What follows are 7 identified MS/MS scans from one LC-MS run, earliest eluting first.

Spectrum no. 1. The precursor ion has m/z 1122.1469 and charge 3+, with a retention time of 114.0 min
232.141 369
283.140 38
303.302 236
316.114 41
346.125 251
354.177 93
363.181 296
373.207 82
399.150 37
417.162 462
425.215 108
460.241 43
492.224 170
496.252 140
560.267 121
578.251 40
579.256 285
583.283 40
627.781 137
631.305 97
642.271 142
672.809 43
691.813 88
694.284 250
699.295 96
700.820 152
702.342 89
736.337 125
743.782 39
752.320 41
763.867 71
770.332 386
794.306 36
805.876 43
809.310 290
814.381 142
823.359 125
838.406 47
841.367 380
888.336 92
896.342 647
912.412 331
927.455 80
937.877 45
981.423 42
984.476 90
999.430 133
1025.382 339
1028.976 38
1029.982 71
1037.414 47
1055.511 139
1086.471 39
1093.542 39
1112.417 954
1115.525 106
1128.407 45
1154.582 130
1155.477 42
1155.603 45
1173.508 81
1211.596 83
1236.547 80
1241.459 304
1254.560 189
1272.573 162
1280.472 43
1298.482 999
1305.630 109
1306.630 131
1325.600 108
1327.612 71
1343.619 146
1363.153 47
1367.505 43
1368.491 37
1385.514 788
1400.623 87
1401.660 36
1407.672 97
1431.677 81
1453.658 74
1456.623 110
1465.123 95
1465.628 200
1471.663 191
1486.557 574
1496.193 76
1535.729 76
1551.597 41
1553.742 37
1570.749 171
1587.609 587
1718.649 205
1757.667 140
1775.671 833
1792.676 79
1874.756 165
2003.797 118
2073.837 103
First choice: TDEAPQGAAASSSVAGAVGM(+15.99)TTSGESESDDSEMGR picked at isotope +3
P(correct): 0.90
Formula: C129H209N39O62S2; Bond coverage: 29 of 34; Protein: E3 ubiquitin-protein ligase TRIP12 (Trip12, G5E870); Position in protein: 373-407
Assignments: 232.141: y2 | 283.140: internal-PQG | 316.114: internal-DEA | 346.125: b3 | 354.177: internal-APQG | 363.181: y3 | 399.150: b4-H2O | 417.162: b4 | 425.215: internal-PQGAA | 492.224: y4 | 496.252: internal-PQGAAA | 579.256: y5 | 642.271: b6 | 694.284: y6 | 699.295: b7 | 743.782: y14^2+ | 752.320: b8-H2O | 770.332: b8 | 794.306: y15^2+ | 809.310: y7 | 823.359: b9-H2O | 841.367: b9 | 896.342: y8 | 912.412: b10 | 981.423: b11-H2O | 999.430: b11 | 1025.382: y9 | 1086.471: b12 | 1112.417: y10 | 1173.508: b13 | 1241.459: y11 | 1254.560: b14-H2O | 1272.573: b14 | 1280.472: y12-H2O | 1298.482: y12 | 1325.600: b15-H2O | 1343.619: b15 | 1367.505: y13-H2O | 1368.491: y13-NH3 | 1385.514: y13 | 1400.623: b16 | 1453.658: b17-H2O | 1471.663: b17 | 1486.557: y14 | 1570.749: b18 | 1587.609: y15

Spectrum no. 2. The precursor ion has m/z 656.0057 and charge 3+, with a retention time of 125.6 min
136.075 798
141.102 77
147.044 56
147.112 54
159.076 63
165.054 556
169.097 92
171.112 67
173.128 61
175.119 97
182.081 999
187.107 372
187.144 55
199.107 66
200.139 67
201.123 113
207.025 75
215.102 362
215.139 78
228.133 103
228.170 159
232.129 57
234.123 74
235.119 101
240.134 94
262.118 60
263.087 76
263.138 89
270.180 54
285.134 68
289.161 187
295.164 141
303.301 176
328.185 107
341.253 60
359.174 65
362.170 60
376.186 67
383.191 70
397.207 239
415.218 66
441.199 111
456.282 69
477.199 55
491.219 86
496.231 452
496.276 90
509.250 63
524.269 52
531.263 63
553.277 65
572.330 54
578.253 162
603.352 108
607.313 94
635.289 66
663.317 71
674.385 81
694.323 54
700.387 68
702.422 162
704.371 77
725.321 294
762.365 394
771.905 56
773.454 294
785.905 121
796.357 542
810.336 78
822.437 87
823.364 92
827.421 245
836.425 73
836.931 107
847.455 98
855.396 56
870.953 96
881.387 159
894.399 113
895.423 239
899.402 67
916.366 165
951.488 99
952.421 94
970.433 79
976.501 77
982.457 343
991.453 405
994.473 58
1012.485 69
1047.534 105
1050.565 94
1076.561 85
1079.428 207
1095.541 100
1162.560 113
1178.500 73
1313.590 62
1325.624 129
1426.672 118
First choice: VKLDFVAPATGGHNYTLY
P(correct): 0.99
Formula: C92H136N22O26; Bond coverage: 10 of 17; Protein: U5 small nuclear ribonucleoprotein 200 kDa helicase (Snrnp200, Q6P4T2); Position in protein: 2090-2107
Assignments: 136.075: Y immonium | 182.081: y1 | 228.170: b2 | 240.134: internal-APA | 295.164: y2 | 341.253: b3 | 362.170: internal-DFV | 376.186: internal-LDF | 456.282: b4 | 603.352: b5 | 702.422: b6 | 704.371: b14^2+ | 773.454: b7 | 785.905: b15^2+ | 827.421: b16-H2O^2+ | 836.425: b16^2+ | 836.931: b16^2+ M+1

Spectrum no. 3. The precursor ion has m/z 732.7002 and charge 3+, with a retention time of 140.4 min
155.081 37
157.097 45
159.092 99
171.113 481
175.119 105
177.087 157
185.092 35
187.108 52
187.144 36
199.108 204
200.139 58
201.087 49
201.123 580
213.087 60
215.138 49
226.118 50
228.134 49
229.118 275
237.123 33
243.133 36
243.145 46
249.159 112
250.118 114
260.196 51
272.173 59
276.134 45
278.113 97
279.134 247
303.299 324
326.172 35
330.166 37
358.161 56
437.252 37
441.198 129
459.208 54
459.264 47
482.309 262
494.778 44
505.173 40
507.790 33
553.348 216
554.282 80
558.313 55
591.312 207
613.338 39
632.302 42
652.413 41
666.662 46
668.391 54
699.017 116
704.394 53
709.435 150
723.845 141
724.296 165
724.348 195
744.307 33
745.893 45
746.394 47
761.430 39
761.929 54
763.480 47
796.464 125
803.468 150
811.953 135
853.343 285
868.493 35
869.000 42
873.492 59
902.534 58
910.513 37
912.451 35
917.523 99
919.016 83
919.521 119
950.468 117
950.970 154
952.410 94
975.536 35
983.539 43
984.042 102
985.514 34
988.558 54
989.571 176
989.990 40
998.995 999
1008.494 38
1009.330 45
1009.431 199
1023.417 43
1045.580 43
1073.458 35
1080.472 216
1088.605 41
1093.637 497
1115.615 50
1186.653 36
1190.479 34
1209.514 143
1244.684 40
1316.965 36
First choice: TPPPRPNLLEAGVEGC(+45.99)EELK picked at isotope +1
P(correct): 0.99
Formula: C94H155N25O31S2; Bond coverage: 10 of 19; Protein: Spindlin interactor and repressor of chromatin-binding protein (Spindoc, Q05AH6); Position in protein: 50-69
Assignments: 171.113: a2 | 199.108: b2 | 228.134: internal-AGV | 260.196: y2 | 437.252: b8^2+ | 558.313: b10^2+ | 613.338: b12-H2O^2+ | 724.296: y6 | 853.343: y7 | 873.492: b8 | 950.468: y17^2+ | 950.970: y17^2+ M+1 | 952.410: y8 | 989.990: y18-H2O^2+ | 998.995: y18^2+ | 1009.431: y9 | 1080.472: y10 | 1115.615: b10 | 1186.653: b11 | 1209.514: y11

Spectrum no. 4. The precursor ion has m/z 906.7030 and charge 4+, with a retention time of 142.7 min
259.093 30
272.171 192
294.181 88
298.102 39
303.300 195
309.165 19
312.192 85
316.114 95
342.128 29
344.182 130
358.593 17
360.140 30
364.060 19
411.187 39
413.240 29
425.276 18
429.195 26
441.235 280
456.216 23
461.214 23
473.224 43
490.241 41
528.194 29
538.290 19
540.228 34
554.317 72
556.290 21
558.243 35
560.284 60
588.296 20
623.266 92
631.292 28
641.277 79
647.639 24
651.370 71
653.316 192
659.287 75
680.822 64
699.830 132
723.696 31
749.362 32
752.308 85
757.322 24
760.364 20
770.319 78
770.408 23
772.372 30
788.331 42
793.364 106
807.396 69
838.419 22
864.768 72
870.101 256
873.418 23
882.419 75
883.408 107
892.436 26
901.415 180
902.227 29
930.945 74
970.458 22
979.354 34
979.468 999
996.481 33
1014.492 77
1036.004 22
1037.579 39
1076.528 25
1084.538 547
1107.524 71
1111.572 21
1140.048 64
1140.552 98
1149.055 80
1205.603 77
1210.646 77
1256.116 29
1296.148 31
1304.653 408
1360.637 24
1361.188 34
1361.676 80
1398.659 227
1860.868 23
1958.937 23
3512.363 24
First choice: ELGEETEIIPTLEPLPPHEVPGHQSVFMNEPR picked at isotope +2
P(correct): 0.99
Formula: C161H249N41O52S; Bond coverage: 21 of 31; Protein: Cleavage and polyadenylation specificity factor subunit 2 (Cpsf2, O35218); Position in protein: 689-720
Assignments: 259.093: internal-EE | 272.171: y2 | 294.181: internal-IPT-H2O | 298.102: internal-GEE-H2O | 312.192: internal-IPT | 316.114: internal-GEE | 342.128: internal-EET-H2O | 344.182: internal-TEI | 360.140: internal-EET | 411.187: b4-H2O | 425.276: internal-IIPT | 429.195: b4 | 441.235: internal-PTLE | 461.214: internal-PPHE | 473.224: internal-ETEI | 490.241: y8^2+ | 538.290: internal-PTLEP | 540.228: b5-H2O | 558.243: b5 | 560.284: internal-PPHEV | 631.292: a6 | 641.277: b6-H2O | 651.370: internal-PTLEPL | 653.316: y17^3+ | 659.287: b6 | 699.830: y12^2+ | 749.362: y13^2+ | 770.319: b7-H2O | 788.331: b7 | 793.364: y6 | 870.101: y23^3+ | 873.418: y15-H2O^2+ | 882.419: y15^2+ | 883.408: b8-H2O | 892.436: y7 | 901.415: b8 | 930.945: y16^2+ | 970.458: y17-H2O^2+ | 979.468: y8 | 996.481: b9-H2O | 1014.492: b9 | 1036.004: y18^2+ | 1084.538: y19^2+ | 1107.524: y9 | 1140.048: y20-H2O^2+ | 1140.552: y20-NH3^2+ | 1149.055: y20^2+ | 1205.603: y21^2+ | 1256.116: y22^2+ | 1296.148: y23-NH3^2+ | 1304.653: y23^2+ | 1361.188: y24^2+ | 1398.659: y12 | 1860.868: y16

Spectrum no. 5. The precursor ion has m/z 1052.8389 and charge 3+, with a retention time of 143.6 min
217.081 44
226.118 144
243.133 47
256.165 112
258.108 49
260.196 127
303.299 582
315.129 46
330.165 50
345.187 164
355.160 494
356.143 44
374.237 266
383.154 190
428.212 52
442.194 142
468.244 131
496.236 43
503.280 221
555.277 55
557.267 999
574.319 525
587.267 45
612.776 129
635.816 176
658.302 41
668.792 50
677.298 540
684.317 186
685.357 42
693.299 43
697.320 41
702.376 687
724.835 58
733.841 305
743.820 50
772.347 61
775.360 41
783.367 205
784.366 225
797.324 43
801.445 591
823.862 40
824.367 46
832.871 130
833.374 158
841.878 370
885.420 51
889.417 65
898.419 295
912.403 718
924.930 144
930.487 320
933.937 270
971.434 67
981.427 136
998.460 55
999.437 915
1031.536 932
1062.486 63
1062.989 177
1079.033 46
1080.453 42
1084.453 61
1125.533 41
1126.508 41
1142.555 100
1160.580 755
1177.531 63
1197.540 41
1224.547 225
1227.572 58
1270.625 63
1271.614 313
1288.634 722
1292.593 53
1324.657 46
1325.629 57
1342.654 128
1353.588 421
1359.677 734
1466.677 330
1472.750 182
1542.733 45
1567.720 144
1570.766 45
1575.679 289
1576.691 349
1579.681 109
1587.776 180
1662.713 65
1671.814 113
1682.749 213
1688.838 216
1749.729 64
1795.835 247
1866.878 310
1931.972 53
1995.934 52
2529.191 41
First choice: RSTPDPEESPQELTDLAQETEVQAENIK picked at isotope +2
P(correct): 0.99
Formula: C131H212N36O54; Bond coverage: 21 of 27; Protein: Utrophin (Utrn, E9Q6R7); Position in protein: 2110-2137
Assignments: 217.081: internal-ES | 226.118: internal-PQ | 243.133: internal-EL | 258.108: internal-QE | 260.196: y2 | 315.129: internal-AEN | 330.165: internal-LTD | 345.187: b3 | 355.160: internal-PQE | 356.143: internal-PEE | 374.237: y3 | 428.212: internal-DLAQ | 442.194: internal-ESPQ | 468.244: internal-PQEL | 503.280: y4 | 557.267: b5 | 574.319: y5 | 612.776: b11^2+ | 635.816: y11-H2O^2+ | 677.298: b12^2+ | 684.317: internal-PQELTD | 685.357: y6-NH3 | 702.376: y6 | 724.835: b13-H2O^2+ | 733.841: b13^2+ | 775.360: b14-H2O^2+ | 783.367: b7 | 784.366: b14^2+ | 801.445: y7 | 832.871: b15-H2O^2+ | 833.374: b15-H2O^2+ M+1 | 841.878: b15^2+ | 889.417: b16-H2O^2+ | 898.419: b16^2+ | 912.403: b8 | 924.930: b17-H2O^2+ | 930.487: y8 | 933.937: b17^2+ | 971.434: a9 | 981.427: b9-H2O | 999.437: b9 | 1031.536: y9 | 1062.486: b19^2+ | 1062.989: b19^2+ M+1 | 1160.580: y10 | 1177.531: b21^2+ | 1224.547: b11 | 1270.625: y11-H2O | 1271.614: y11-NH3 | 1288.634: y11 | 1342.654: y12-NH3 | 1353.588: b12 | 1359.677: y12 | 1466.677: b13 | 1472.750: y13 | 1567.720: b14 | 1570.766: y14-NH3 | 1587.776: y14 | 1671.814: y15-NH3 | 1682.749: b15 | 1688.838: y15 | 1795.835: b16 | 1866.878: b17

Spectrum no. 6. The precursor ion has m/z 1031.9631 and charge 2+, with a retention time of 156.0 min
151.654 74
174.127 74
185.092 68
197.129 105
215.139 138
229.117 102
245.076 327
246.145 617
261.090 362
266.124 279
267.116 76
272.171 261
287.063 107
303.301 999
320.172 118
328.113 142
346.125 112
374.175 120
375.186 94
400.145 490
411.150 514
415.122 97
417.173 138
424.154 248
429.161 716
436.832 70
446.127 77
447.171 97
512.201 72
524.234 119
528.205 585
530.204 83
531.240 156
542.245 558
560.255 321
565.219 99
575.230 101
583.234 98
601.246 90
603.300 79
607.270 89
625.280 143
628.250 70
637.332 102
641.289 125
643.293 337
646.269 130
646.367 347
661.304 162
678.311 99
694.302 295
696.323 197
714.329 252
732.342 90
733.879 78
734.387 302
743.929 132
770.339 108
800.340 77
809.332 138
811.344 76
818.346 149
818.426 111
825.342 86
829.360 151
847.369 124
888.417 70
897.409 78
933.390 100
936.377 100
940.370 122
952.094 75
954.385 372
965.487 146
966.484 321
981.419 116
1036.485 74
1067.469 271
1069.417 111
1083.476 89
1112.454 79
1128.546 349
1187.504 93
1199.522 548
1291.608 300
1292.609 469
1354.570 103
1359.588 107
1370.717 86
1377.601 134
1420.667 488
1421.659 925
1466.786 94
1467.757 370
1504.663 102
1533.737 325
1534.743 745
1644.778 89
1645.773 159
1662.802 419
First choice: IC(+45.99)HQIEYYFGDFNLPR picked at isotope +2
P(correct): 0.90
Formula: C95H133N23O25S2; Bond coverage: 8 of 15; Protein: Lupus La protein homolog (Ssb, P32067); Position in protein: 17-32
Assignments: 245.076: b2-H2O | 272.171: y2 | 400.145: b3 | 528.205: b4 | 641.289: b5 | 646.367: y5 | 770.339: b6 | 933.390: b7 | 965.487: y8 | 966.484: y8 M+1 | 1128.546: y9 | 1291.608: y10 | 1292.609: y10 M+1 | 1533.737: y12 | 1534.743: y12 M+1 | 1644.778: y13-NH3 | 1645.773: y13-NH3 M+1

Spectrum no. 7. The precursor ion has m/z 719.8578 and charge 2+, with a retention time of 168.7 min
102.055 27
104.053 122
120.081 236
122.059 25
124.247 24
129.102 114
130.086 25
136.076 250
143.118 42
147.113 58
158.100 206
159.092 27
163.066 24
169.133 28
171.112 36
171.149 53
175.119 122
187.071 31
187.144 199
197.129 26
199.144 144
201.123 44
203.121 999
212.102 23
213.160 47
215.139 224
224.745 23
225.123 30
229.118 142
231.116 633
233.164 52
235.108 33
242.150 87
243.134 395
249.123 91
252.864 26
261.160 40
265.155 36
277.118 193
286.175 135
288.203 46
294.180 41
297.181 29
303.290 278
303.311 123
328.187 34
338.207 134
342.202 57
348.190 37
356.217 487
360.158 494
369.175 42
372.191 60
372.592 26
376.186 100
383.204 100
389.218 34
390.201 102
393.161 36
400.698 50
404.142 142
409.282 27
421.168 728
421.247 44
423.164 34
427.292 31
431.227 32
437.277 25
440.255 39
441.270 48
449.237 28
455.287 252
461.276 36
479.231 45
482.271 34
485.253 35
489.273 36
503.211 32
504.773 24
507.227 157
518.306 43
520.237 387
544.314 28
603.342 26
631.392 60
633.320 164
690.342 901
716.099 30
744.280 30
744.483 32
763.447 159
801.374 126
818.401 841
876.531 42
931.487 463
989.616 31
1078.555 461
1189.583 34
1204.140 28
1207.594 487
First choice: MVEFLQGIVPC(+45.99)R picked at isotope +1
P(correct): 0.99
Formula: C63H104N16O16S3; Bond coverage: 9 of 11; Protein: 60S ribosomal export protein NMD3 (Nmd3, Q99L48); Position in protein: 208-219
Assignments: 102.055: E immonium | 104.053: M immonium | 120.081: F immonium | 143.118: internal-GI-CO | 169.133: internal-VP-CO | 171.112: internal-GI | 175.119: y1 | 197.129: internal-VP | 201.123: internal-VE-CO | 203.121: a2 | 213.160: internal-IV | 229.118: internal-VE | 231.116: b2 | 233.164: internal-FL-CO | 242.150: internal-LQ | 249.123: internal-EF-CO | 261.160: internal-FL | 277.118: internal-EF | 360.158: b3 | 372.191: internal-EFL-H2O | 376.186: internal-VEF | 389.218: internal-FLQ | 390.201: internal-EFL | 404.142: y3-NH3 | 421.168: y3 | 479.231: a4 | 489.273: internal-VEFL | 503.211: y4-NH3 | 507.227: b4 | 520.237: y4 | 633.320: y5 | 690.342: y6 | 801.374: y7-NH3 | 818.401: y7 | 931.487: y8 | 1078.555: y9 | 1189.583: y10-H2O | 1207.594: y10

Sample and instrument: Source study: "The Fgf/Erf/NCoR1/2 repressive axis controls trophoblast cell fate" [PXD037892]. The sample derives from Mus musculus. Sample conditions: strain: TSGFP trophoblast stem cell line; material: trophoblast stem cells; genotype: Tbl1x-3xFlag overexpression; treatment: PD0325901; dose: 3 µM; extract: anti-FLAG co-immunoprecipitation of nuclear extract, on-bead digest; method: Q Exactive HF. Enzyme used for proteolysis: trypsin. The method of fragmentation was HCD.